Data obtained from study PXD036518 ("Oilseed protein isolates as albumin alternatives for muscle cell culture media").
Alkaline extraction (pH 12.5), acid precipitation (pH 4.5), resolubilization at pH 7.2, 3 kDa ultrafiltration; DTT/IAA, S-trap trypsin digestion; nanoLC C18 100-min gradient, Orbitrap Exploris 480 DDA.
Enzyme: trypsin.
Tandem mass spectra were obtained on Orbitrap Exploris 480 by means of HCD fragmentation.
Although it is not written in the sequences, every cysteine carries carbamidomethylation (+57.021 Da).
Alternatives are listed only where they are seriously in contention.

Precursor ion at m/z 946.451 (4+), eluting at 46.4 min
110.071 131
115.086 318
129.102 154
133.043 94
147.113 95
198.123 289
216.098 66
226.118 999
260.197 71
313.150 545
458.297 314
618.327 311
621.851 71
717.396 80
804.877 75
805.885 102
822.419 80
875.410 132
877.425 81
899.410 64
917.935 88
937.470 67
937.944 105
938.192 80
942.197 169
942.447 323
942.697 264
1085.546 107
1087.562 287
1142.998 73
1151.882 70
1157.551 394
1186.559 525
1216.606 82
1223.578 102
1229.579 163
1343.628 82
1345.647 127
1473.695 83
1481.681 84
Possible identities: not identified
Observed mass: 3781.775 Da